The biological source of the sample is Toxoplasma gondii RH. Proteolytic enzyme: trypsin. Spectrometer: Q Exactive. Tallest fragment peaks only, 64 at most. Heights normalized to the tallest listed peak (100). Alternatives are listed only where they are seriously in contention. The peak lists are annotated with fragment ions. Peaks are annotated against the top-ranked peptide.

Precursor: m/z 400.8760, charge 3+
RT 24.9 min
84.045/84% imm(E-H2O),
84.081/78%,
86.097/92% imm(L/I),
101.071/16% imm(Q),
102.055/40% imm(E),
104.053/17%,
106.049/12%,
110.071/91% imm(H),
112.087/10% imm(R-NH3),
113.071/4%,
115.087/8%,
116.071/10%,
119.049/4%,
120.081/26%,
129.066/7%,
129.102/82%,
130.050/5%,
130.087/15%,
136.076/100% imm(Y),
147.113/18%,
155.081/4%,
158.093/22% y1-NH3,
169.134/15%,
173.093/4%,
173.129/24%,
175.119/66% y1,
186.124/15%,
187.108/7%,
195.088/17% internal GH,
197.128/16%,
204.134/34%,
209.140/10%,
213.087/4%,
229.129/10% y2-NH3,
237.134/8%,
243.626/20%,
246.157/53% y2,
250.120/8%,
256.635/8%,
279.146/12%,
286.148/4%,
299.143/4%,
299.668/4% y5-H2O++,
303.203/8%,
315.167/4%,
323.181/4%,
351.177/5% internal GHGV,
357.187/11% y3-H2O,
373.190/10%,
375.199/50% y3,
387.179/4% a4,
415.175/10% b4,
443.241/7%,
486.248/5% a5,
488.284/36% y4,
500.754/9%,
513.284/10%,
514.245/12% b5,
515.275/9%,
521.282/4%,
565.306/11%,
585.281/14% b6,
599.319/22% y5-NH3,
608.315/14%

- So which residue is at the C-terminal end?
  Arginine, R.

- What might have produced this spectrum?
  YGHGVAQLEAR
Reliability: firm, 99%

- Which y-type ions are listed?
  y1, y2, y3 and y4.

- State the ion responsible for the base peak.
  m/z 136.076, ion imm(Y), the immonium ion of tyrosine.

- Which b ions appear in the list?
  b4, b5 and b6.

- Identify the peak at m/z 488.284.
  What appears at m/z 488.284 is y4, namely the last 4 residues (LEAR), charge 1+.